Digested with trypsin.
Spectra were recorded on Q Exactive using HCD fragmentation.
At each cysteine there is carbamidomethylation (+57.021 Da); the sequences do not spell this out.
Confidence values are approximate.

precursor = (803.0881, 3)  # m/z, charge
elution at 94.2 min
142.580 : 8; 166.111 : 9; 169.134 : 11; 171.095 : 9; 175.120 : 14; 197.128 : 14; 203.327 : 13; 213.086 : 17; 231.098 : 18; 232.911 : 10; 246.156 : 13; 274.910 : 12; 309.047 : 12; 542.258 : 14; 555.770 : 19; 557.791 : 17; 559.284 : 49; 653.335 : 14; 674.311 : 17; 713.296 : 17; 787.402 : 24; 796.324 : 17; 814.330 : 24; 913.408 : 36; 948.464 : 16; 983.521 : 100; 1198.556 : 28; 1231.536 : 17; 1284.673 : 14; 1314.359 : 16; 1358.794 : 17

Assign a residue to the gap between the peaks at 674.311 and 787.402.
For a gap of 113.091, the match is leucine or isoleucine (L/I), with residue mass 113.084.

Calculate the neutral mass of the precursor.
2406.242 Da, obtained as 3 × (m/z − 1.00728).

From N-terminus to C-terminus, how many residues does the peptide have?
The peptide has 21 residues.

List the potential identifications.
RDYYDTVLTAILPVLDSPEAR, probability 0.99

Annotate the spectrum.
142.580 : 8 unassigned; 166.111 : 9 unassigned; 169.134 : 11 int. PV-CO; 171.095 : 9 unassigned; 175.120 : 14 y1; 197.128 : 14 int. PV; 203.327 : 13 unassigned; 213.086 : 17 unassigned; 231.098 : 18 unassigned; 232.911 : 10 unassigned; 246.156 : 13 y2; 274.910 : 12 unassigned; 309.047 : 12 unassigned; 542.258 : 14 y5-NH3; 555.770 : 19 unassigned; 557.791 : 17 unassigned; 559.284 : 49 y5; 653.335 : 14 unassigned; 674.311 : 17 y6; 713.296 : 17 b5; 787.402 : 24 y7; 796.324 : 17 b6-H2O; 814.330 : 24 b6; 913.408 : 36 b7; 948.464 : 16 unassigned; 983.521 : 100 y9; 1198.556 : 28 unassigned; 1231.536 : 17 unassigned; 1284.673 : 14 unassigned; 1314.359 : 16 unassigned; 1358.794 : 17 unassigned